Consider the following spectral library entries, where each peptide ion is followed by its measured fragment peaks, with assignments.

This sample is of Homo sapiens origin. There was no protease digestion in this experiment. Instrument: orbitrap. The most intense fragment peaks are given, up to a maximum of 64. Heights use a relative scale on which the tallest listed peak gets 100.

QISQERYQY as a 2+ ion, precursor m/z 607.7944
84.044 8 imm E-H2O
84.082 6
86.097 6 imm L/I
101.072 8 a1+
105.067 2
110.072 2
129.066 7
129.103 6
136.076 12 imm Y
165.055 3
169.134 3
181.097 1
182.082 8 y1+
196.145 21
197.129 21
198.087 2 SQ-H2O internal
214.155 32 a2+
216.099 6 SQ internal
216.835 1
224.140 8 b2-H2O+
225.124 3 b2-NH3+
242.150 6 b2+
247.109 1
292.130 5 y2-H2O+
293.112 4 y2-NH3+
310.143 1 y2+
311.172 3 b3-H2O+
312.156 3 b3-NH3+
329.182 2 b3+
444.222 1 b7-H2O++
470.198 1
501.240 3 SQER internal
508.752 2 b8-NH3++
575.785 2
577.275 2 QERY internal
590.281 4
599.291 3 precursor-NH3++
612.276 3 y4-NH3+
629.309 8 y4+
664.304 1
725.360 8 b6-NH3+
741.319 4 y5-NH3+
758.351 16 y5+
764.362 2
792.364 6
810.372 3
852.355 1
860.428 4
869.384 6 y6-NH3+
886.409 12 y6+
888.425 5 b7-NH3+
889.440 2
905.444 4 b7+
956.414 6 y7-NH3+
973.439 100 y7+
987.496 4
988.485 2
1015.499 10 b8-H2O+
1016.486 6 b8-NH3+
1033.512 9 b8+
1086.527 7 y8+
1149.559 7
1178.551 7
1196.571 64
Probability: 99%

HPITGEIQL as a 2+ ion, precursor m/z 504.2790
70.065 11 imm P
72.082 30
74.061 3 imm T
84.045 12 imm E-H2O
84.082 6
86.097 100 imm L/I
101.072 18 imm Q
102.056 3 imm E
110.072 19 imm H
118.087 6
120.081 6
129.066 2
129.103 7
132.102 23 y1+
136.076 3
167.056 3
173.129 12
183.150 2 PI-CO internal
187.108 4
187.144 4 IT-CO internal
197.129 5 IT-H2O internal
199.181 5
201.124 6
205.119 4
211.145 3 PI internal
215.140 2 IT internal
227.176 3
235.120 14 b2+
242.151 15 y2-H2O+
243.134 12 y2-NH3+
245.187 3
260.161 3 y2+
300.063 4
330.193 4 b3-H2O+
355.735 2
367.725 5
381.719 2
416.180 6
448.183 10
460.195 3
472.727 9
498.256 4 PITGE internal
506.274 3 b5+
551.259 7
573.278 4
597.120 5
607.324 3 a6+
617.308 19 b6-H2O+
635.316 53 b6+
685.387 3
702.396 6
720.405 6 a7+
730.389 9 b7-H2O+
738.458 2
748.400 19 b7+
758.352 12
762.428 2
776.372 4
829.514 4
847.524 10
858.450 3 b8-H2O+
876.464 5 b8+
984.505 3
986.477 3
Probability: 99%

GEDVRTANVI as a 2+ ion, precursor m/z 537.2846
84.025 2
84.045 5 imm E-H2O
84.081 21
86.097 79 imm L/I
87.056 5 imm N
101.108 2
102.056 7 imm E
110.072 16
120.082 3
129.103 28
132.102 37 y1+
136.076 13
141.066 7
146.060 4
159.077 16 a2+
173.093 2 TA internal
183.150 2
186.124 5
187.072 14 b2+
187.109 2
197.166 2
213.124 3
216.733 7
231.171 8 y2+
237.087 2
299.063 7
302.098 6 b3+
333.103 2
390.177 2
410.737 2
414.722 2
416.040 2
422.203 2 b8++
448.728 2
480.775 2
528.328 2
542.303 14
557.265 5 b5+
594.272 2
599.119 12
613.384 2
641.377 3
657.331 12
673.397 5 y6+
674.367 3
716.306 43
718.326 2
729.358 9 b7+
749.400 3
772.471 2 y7+
783.400 2
801.402 14
815.397 7 a8+
820.465 2
826.370 2 b8-NH3+
829.389 12
831.389 2
843.395 100 b8+
870.465 4 y8-NH3+
887.497 17 y8+
897.450 11
914.471 47 a9+
942.468 38 b9+
959.529 27
Probability: 99%

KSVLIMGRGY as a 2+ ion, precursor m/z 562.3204
84.045 2
84.082 48 imm K-NH3
85.029 4
86.097 22 imm L/I
101.108 5 a1+
110.072 6
120.081 12
127.039 3
129.103 45
132.102 2
133.043 2
136.076 5 imm Y
166.054 7
171.114 2
183.150 3
185.166 2
187.108 2
197.166 3
198.124 4 b2-H2O+
199.108 2 b2-NH3+
205.098 2
212.104 2
221.129 2
233.150 7
250.086 4
265.123 2
279.183 3
296.105 3
296.605 4
297.193 3 b3-H2O+
300.194 2 SVL internal
302.151 14
315.203 3 b3+
318.149 2
400.297 3
428.289 3 b4+
431.254 5
452.225 5 y4+
487.771 2
498.308 3
506.224 3
552.824 5
583.269 23 y5+
625.379 3
696.351 29 y6+
725.416 4
743.431 2
809.436 33 y7+
826.464 5
844.471 9
862.495 18
872.483 4
875.420 4
875.441 3
890.497 4
908.503 24 y8+
946.530 3
973.543 8
991.560 4
995.541 47 y9+
1009.591 18
1087.635 2
1105.641 24
1122.675 100
Probability: 99%